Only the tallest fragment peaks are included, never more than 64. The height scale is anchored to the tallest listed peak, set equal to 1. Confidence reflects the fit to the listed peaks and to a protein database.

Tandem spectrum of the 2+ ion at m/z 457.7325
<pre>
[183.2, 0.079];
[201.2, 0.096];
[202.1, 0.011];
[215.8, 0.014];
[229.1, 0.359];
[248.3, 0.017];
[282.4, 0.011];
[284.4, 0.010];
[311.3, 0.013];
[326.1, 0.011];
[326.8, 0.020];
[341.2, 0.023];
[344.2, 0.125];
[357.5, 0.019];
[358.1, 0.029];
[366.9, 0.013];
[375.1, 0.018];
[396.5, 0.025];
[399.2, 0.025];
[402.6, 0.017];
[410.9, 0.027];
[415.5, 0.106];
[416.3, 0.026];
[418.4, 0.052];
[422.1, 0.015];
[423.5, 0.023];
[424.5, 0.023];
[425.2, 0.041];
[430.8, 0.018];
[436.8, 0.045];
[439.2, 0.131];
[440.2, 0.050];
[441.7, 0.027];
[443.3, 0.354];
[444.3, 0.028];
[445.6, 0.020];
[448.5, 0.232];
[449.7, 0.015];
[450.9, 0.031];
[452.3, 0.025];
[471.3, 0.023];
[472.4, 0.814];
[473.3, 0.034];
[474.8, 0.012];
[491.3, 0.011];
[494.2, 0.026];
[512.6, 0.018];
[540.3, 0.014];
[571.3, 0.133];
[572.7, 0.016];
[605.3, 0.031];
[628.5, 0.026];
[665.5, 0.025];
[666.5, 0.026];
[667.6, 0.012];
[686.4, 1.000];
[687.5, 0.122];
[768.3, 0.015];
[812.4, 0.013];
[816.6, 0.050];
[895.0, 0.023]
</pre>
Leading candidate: VEDVPAER (very strong, 98%)
Molecular formula: C38H63N11O15 | Monoisotopic mass: 913.4505 Da | Bonds covered: 4 of 7 | Residues the ladder does not order: V1-E2, A6-R8
Ion assignments: a2 = 201.2; b2 = 229.1; b3 = 344.2; b4-18 = 425.2; b4 = 443.3; b4 isotope = 444.3; precursor-18^2+ = 448.5; y4 = 472.4; y4 isotope = 473.3; b5 = 540.3; y5 = 571.3; y6 = 686.4; y6 isotope = 687.5

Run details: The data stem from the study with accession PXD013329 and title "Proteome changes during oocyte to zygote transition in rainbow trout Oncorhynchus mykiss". The sample was sourced from Oncorhynchus mykiss. The study measures proteome changes in rainbow trout eggs across the oocyte-to-zygote transition using label-free quantification. Eggs from six females were sampled unfertilized and at 50 min, 200 min and 15 h after fertilization. Sample conditions: material: egg; extract: 1% SDS lysate, in-gel trypsin digest. For digestion, trypsin was used. Instrument: LTQ Orbitrap Elite (fragmentation by CID). Expect fragment mass errors of up to 0.5 m/z.